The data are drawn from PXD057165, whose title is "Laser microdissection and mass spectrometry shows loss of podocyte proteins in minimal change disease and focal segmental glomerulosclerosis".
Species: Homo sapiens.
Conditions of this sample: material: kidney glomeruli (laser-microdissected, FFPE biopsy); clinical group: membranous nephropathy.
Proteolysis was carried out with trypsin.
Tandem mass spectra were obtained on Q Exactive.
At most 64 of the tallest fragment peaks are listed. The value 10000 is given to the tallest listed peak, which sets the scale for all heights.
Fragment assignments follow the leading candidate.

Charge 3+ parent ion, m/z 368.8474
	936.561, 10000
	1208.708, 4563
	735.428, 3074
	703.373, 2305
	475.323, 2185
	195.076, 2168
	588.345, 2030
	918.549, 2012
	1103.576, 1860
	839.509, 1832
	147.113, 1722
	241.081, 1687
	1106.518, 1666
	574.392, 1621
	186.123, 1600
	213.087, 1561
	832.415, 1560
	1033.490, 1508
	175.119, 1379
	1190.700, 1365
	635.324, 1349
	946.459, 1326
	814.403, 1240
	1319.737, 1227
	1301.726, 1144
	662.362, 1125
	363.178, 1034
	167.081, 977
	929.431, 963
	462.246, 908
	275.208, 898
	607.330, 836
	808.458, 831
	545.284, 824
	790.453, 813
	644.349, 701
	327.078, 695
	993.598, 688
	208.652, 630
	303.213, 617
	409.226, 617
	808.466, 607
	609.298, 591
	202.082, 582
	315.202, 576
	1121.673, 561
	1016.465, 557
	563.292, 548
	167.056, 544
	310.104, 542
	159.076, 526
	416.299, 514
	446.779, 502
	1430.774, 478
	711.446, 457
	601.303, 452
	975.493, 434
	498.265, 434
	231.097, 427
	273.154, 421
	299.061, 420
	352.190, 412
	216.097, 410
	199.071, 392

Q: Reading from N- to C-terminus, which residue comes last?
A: Arginine (R)

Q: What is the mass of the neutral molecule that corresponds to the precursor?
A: 1103.520 Da [(m/z − 1.00728) × 3].

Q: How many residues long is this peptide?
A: Residue count: 10.

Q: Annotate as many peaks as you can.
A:
ion	m/z
y(1) +R	175.119
y(2) +K	303.213
y(3) +I	416.299
y(3)^2	208.652
y(5) +GD	588.345
y(6) +D	703.373
y(6)^2	352.190
y(7) +E	832.415
y(8) +N	946.459
y(9) +S	1033.490
b(2) +AS	159.076
y(7)-H2O	814.403
y(8)-NH3	929.431
y(9)-NH3	1016.465

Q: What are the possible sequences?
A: ASNEDGDIKR
Certainty: confident
Could also be: nothing close

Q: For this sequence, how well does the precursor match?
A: We calculate m/z 368.8475, so the error is -0.3 ppm.